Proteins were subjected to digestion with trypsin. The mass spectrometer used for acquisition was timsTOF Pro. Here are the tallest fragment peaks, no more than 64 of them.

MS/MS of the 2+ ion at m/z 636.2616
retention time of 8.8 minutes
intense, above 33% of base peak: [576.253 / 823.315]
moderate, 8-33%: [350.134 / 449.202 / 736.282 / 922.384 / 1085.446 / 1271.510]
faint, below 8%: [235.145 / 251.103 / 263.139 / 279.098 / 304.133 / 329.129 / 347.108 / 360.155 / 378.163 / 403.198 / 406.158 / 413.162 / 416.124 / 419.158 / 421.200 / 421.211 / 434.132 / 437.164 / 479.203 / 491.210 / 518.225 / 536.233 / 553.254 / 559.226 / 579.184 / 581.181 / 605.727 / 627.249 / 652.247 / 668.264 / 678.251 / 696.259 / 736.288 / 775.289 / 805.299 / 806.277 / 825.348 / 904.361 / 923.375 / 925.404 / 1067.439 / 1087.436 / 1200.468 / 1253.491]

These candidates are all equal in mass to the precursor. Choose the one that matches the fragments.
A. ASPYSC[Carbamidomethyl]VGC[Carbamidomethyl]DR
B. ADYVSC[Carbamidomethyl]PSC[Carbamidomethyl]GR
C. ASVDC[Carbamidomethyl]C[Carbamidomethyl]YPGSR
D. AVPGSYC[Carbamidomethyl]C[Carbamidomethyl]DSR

It is B, ADYVSC[Carbamidomethyl]PSC[Carbamidomethyl]GR.

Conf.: firm
Peak labels:
y4 479.203
y5 576.253
y6 736.288
y7 823.315
y8 922.384
y9 1085.446
y10 1200.468
b3 350.134
b4 449.202
b5 536.233
b6 696.259
y5-NH3 559.226
y7-H2O 805.299
y9-H2O 1067.439
b5-H2O 518.225
b6-H2O 678.251
a6 668.264
prec-H2O²⁺ 627.249
prec 1271.510
int YV-CO 235.145
int DY-CO 251.103
int YV 263.139
int DY 279.098
int DYV 378.163